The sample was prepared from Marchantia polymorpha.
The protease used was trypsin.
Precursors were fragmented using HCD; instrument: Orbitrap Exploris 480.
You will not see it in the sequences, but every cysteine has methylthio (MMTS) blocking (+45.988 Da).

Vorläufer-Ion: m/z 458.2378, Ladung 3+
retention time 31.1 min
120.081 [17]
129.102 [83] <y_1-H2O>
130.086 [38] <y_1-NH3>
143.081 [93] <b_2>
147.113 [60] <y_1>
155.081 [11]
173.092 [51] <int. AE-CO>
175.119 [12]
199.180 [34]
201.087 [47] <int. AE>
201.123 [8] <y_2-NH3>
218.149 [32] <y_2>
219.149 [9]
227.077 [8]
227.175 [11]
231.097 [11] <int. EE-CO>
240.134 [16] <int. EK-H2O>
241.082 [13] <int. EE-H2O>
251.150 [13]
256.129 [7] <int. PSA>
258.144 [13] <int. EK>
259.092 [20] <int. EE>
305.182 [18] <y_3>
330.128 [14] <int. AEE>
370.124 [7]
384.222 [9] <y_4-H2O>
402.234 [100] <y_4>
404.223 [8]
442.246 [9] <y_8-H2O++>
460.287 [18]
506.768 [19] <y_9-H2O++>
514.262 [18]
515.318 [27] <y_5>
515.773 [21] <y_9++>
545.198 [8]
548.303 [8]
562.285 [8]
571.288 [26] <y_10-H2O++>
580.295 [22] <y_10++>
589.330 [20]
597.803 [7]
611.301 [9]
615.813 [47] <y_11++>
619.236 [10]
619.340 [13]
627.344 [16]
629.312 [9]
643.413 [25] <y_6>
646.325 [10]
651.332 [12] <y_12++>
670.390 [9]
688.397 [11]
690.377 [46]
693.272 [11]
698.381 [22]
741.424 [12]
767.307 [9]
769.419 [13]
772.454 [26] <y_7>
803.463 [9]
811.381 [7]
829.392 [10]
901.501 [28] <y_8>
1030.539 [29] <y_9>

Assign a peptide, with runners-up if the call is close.
AAAEEEEKLPSAK
Est. probability: 0.99
Competing matches: -
Another precursor seems to contribute: RLEDLAAK (2+, m/z 458.27): 514.26 [b_4], 627.34 [b_5], 698.38 [b_6], 769.42 [b_7]